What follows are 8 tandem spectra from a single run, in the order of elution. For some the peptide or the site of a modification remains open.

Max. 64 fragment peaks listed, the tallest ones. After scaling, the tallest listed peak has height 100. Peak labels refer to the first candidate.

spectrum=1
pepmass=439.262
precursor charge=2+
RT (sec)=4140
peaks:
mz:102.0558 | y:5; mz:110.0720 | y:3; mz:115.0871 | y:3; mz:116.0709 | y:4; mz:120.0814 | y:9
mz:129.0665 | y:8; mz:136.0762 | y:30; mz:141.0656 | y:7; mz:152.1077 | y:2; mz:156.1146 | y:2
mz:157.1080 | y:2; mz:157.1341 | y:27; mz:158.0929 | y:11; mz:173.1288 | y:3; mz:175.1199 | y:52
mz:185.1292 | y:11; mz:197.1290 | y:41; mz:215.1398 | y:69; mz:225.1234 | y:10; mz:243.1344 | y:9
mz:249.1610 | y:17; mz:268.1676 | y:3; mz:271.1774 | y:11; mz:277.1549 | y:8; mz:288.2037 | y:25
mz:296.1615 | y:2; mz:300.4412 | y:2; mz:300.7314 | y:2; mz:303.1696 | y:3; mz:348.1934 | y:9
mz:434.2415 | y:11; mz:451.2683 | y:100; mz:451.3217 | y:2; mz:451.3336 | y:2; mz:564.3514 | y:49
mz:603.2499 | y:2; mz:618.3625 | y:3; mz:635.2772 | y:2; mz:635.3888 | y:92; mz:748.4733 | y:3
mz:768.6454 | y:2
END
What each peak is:
175.1199  y1
288.2037  y2
451.2683  y3
564.3514  y4
635.3888  y5
748.4733  y6
243.1344  b2
157.1080  y1-H2O
158.0929  y1-NH3
271.1774  y2-NH3
434.2415  y3-NH3
618.3625  y5-NH3
225.1234  b2-H2O
296.1615  b3-H2O
102.0558  a1
215.1398  a2
157.1341  internal LA-CO
185.1292  internal LA
249.1610  internal IY-CO
277.1549  internal IY
348.1934  internal AIY
136.0762  imm. Y
Ranked matches:
* ELAIYLR | low, 45%
* ELIAYLR | very low, 30%

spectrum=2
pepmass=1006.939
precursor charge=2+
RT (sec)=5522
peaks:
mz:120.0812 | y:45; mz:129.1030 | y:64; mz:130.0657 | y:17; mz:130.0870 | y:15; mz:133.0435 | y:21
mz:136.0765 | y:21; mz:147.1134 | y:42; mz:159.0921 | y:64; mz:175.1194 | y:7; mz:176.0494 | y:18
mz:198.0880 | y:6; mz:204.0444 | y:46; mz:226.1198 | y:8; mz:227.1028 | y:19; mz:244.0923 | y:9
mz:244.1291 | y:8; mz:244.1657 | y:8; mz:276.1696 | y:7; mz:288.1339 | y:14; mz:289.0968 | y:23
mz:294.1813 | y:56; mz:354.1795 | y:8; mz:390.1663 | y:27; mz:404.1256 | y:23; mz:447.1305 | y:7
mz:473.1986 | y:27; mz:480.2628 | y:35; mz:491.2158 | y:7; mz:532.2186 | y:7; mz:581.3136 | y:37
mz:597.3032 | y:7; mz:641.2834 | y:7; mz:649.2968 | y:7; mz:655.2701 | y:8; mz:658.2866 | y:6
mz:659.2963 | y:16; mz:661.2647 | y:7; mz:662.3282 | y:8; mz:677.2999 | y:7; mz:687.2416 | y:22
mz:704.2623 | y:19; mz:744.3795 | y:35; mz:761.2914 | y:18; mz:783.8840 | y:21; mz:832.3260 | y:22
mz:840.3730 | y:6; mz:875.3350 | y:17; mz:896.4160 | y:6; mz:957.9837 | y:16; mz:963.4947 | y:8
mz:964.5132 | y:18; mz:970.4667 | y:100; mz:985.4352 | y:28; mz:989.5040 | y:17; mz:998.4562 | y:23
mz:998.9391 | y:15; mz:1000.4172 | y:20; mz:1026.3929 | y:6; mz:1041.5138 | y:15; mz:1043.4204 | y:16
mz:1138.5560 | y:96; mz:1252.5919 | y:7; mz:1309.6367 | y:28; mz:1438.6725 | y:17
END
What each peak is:
147.1134  y1
294.1813  y2
480.2628  y3
581.3136  y4
744.3795  y5
970.4667  y7
1041.5138  y8
1138.5560  y9
1252.5919  y10
1309.6367  y11
1438.6725  y12
783.8840  y13++
204.0444  b1
447.1305  b3
704.2623  b5
761.2914  b6
875.3350  b7
1043.4204  b9
129.1030  y1-H2O
130.0870  y1-NH3
276.1696  y2-H2O
896.4160  y15-H2O++
687.2416  b5-NH3
1026.3929  b9-NH3
176.0494  a1
227.1028  internal PE
244.0923  internal QD
244.1291  internal DK
288.1339  internal TW
390.1663  internal PEY
491.2158  internal PEYT
677.2999  internal PEYTW
120.0812  imm. F
133.0435  imm. C(cam)
136.0765  imm. Y
159.0921  imm. W
Ranked matches:
* (carb)-C(cam)QDKEGNPAPEYTWFK | medium, 65%

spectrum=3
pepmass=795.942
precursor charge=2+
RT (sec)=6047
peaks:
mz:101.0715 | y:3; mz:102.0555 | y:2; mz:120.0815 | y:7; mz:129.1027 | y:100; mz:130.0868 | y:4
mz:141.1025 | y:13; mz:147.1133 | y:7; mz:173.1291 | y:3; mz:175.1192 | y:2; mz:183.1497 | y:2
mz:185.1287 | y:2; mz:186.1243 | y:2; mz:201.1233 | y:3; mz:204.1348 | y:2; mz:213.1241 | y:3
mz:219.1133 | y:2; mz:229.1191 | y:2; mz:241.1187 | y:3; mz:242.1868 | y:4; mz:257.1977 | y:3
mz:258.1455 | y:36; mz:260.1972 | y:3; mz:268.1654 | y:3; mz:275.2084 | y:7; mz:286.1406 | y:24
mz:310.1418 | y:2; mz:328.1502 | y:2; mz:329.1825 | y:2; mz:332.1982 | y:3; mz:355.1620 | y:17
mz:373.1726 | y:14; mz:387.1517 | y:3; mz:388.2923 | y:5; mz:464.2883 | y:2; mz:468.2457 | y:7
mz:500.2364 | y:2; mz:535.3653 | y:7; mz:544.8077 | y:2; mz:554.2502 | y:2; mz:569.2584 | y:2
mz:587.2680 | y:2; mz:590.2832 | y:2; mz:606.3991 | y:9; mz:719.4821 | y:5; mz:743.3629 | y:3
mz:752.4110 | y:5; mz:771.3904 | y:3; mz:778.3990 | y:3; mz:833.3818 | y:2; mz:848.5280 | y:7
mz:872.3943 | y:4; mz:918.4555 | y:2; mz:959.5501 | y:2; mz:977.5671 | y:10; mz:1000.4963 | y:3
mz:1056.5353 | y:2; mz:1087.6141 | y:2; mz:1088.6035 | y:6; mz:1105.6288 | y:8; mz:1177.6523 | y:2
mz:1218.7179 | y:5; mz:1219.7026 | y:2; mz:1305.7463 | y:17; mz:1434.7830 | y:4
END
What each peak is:
147.1133  y1
275.2084  y2
388.2923  y3
535.3653  y4
606.3991  y5
719.4821  y6
848.5280  y7
977.5671  y8
1105.6288  y9
1218.7179  y10
1305.7463  y11
1434.7830  y12
286.1406  b2
373.1726  b3
743.3629  b6
872.3943  b7
1056.5353  b9
130.0868  y1-NH3
257.1977  y2-H2O
959.5501  y8-H2O
1087.6141  y9-H2O
1088.6035  y9-NH3
544.8077  y9-NH3++
355.1620  b3-H2O
468.2457  b4-H2O
129.1027  a1
258.1455  a2
173.1291  internal SL-CO
185.1287  internal IA
201.1233  internal SL
219.1133  internal AF
242.1868  internal LK
329.1825  internal SLQ
332.1982  internal IAF
387.1517  internal QEE
500.2364  internal LQEE
101.0715  imm. Q
102.0555  imm. E
120.0815  imm. F
Ranked matches:
* (cam)-VESLQEEIAFLKK | fairly high, 85%

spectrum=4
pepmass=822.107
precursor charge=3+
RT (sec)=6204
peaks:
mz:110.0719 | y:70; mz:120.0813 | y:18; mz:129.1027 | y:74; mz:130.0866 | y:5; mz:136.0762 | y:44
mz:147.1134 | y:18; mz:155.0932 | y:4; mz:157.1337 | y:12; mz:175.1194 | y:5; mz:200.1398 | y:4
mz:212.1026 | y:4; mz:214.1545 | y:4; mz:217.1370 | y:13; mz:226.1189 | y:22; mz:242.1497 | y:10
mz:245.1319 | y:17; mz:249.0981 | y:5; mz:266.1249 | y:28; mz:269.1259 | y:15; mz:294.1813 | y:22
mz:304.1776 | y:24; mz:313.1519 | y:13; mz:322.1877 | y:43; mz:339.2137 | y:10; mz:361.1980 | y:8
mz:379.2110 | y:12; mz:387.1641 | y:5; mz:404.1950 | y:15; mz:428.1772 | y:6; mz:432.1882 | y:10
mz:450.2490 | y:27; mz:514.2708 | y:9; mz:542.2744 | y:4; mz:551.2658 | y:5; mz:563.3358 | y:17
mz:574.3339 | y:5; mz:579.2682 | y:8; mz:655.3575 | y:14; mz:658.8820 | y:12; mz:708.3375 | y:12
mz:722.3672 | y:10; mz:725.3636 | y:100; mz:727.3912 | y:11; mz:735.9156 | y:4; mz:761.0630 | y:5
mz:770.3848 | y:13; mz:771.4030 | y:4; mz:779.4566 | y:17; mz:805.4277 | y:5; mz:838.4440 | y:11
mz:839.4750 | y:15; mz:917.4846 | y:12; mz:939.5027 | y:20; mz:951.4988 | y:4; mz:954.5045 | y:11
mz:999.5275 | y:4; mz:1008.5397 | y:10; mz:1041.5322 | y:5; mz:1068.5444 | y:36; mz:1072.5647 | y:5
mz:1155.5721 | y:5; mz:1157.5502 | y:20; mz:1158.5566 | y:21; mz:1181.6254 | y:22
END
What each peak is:
147.1134  y1
294.1813  y2
514.2708  y4
725.3636  y6
838.4440  y7
939.5027  y8
1068.5444  y9
1181.6254  y10
655.3575  y11++
951.4988  y16++
322.1877  b3
450.2490  b4
563.3358  b5
839.4750  b7
954.5045  b8
1041.5322  b9
1155.5721  b10
129.1027  y1-H2O
130.0866  y1-NH3
708.3375  y6-NH3
999.5275  y17-NH3++
304.1776  b3-H2O
805.4277  b14-NH3++
157.1337  a2
212.1026  internal PN
214.1545  internal QL-CO
242.1497  internal QL
266.1249  internal HQ
269.1259  internal PNG
379.2110  internal IHQ
432.1882  internal PNGY
542.2744  internal HQLY
110.0719  imm. H
120.0813  imm. F
136.0762  imm. Y
Ranked matches:
* AIHQLYLDSNKIETIPNGYFK | fairly high, 90%

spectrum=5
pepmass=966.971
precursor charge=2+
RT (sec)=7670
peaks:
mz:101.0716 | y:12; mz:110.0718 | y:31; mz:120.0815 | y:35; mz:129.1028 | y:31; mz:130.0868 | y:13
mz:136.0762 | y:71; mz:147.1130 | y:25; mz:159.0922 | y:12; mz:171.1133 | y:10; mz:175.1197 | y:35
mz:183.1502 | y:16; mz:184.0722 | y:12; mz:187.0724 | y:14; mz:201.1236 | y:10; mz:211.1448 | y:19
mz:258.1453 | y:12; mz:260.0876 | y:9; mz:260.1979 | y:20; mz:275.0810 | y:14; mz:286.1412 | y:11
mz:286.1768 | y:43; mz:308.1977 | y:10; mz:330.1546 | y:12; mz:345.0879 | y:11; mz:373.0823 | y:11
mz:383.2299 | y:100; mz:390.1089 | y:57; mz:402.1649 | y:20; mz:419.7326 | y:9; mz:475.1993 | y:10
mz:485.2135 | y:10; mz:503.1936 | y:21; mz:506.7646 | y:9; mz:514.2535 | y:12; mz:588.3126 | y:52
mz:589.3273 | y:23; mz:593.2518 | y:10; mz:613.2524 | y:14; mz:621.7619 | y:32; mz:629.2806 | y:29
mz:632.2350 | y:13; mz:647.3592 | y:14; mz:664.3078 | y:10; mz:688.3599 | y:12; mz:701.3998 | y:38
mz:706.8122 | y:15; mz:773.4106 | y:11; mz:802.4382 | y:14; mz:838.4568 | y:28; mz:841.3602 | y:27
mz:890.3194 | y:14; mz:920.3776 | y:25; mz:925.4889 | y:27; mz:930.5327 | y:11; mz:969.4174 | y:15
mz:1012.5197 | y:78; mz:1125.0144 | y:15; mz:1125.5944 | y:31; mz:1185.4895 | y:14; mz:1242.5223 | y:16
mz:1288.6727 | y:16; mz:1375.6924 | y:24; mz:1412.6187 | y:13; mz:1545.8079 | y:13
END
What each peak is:
147.1130  y1
260.1979  y2
589.3273  y5
802.4382  y7
930.5327  y8
275.0810  b2
390.1089  b3
503.1936  b4
632.2350  b5
890.3194  b7
129.1028  y1-H2O
130.0868  y1-NH3
475.1993  a4
Ranked matches:
* (cam)-C(cam)GDLEEELKNVTNNLK | medium, 75%

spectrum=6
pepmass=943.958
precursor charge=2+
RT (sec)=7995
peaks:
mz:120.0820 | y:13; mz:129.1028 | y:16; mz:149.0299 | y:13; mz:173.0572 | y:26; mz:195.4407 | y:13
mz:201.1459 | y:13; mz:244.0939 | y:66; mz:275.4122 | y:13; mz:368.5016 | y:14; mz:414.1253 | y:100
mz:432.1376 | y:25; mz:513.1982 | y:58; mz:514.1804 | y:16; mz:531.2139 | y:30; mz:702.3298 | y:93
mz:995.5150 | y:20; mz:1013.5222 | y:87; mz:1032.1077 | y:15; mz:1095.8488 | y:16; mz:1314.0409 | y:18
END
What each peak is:
702.3298  y6
1013.5222  y9
173.0572  b1
432.1376  b4
531.2139  b5
129.1028  y1-H2O
995.5150  y9-H2O
414.1253  b4-H2O
513.1982  b5-H2O
Ranked matches:
* (cam)-DGDSVMVLPTIPEEEAK | very low, 35%

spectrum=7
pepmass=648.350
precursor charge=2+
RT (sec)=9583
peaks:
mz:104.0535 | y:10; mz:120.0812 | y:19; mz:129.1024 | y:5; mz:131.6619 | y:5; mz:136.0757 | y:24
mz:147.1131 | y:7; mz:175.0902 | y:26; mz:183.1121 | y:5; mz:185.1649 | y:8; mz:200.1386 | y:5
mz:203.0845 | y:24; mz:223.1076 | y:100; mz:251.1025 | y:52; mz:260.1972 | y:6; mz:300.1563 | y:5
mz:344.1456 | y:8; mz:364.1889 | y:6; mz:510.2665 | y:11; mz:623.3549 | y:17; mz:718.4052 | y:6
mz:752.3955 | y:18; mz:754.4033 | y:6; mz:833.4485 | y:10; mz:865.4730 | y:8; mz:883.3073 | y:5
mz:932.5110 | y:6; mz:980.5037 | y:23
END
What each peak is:
147.1131  y1
260.1972  y2
718.4052  y6
833.4485  y7
932.5110  y8
251.1025  b2
364.1889  b3
129.1024  y1-H2O
223.1076  a2
344.1456  internal DLD
104.0535  imm. M
136.0757  imm. Y
Ranked matches:
* SYLVDLDMVLK | high, 99%

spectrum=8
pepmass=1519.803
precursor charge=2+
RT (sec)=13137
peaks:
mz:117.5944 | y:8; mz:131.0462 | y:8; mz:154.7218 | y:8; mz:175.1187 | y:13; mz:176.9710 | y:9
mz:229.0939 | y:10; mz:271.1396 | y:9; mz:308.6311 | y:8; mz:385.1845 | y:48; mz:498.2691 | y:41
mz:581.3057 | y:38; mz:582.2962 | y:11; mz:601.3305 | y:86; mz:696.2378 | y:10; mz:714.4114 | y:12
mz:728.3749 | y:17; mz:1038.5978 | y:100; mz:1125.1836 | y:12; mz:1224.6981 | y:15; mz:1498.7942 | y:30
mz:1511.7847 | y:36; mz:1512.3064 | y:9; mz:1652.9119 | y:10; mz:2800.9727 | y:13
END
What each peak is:
175.1187  y1
601.3305  y5
714.4114  y6
1038.5978  y9
1224.6981  y11
271.1396  b2
385.1845  b3
498.2691  b4
581.3057  b5-H2O
582.2962  b5-NH3
728.3749  b6-H2O
229.0939  internal NN
Ranked matches:
* (carb)-LNNLTFLYLDHNALESVPLNLPESLR | low, 40%

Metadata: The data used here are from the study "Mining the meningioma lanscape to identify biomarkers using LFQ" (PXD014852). The origin of the sample is Homo sapiens. Label-free global proteomics of surgically resected meningioma tissue and non-tumor controls (dura and arachnoid mater) from individual patients, analysed by WHO grade and radiological parameters to find prognostic markers. This deposit contains a single run from a meningioma tissue sample. Recorded for this sample: material: brain tumor tissue; clinical group: meningioma. Proteolysis: trypsin. Instrument: Q Exactive (fragmentation by HCD).